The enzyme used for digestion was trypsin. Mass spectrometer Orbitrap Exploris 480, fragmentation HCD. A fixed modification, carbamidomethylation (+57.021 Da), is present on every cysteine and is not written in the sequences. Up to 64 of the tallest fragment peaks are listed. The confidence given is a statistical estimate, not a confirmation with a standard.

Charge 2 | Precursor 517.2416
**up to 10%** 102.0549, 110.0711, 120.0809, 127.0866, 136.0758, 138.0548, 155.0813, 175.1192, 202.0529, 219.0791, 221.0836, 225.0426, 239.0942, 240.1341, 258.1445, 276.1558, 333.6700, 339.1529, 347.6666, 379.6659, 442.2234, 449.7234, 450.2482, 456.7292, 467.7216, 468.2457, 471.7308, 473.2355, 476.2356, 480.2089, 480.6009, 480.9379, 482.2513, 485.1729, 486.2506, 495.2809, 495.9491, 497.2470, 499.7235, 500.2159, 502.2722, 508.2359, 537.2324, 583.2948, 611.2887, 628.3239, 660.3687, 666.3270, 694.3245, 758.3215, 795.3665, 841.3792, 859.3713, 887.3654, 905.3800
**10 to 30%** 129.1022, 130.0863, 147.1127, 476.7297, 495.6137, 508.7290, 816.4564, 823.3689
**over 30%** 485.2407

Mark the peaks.
147.1127 y1
276.1558 y2
537.2324 y4
155.0813 b2
497.2470 b5
611.2887 b6
758.3215 b7
379.6659 b7^2+
887.3654 b8
129.1022 y1-H2O
130.0863 y1-NH3
258.1445 y2-H2O
473.2355 y4-CH4SO
694.3245 b7-CH4SO
823.3689 b8-CH4SO
127.0866 a2
583.2948 a6
859.3713 a8
485.2407 p-CH4SO^2+
508.2359 p-H2O^2+
508.7290 p-NH3^2+
102.0549 imm E

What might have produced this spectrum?
GPARDNM(+15.99)EK
How sure: firm, 99%

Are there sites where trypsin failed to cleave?
The chain stayed uncut after R4, which makes 1.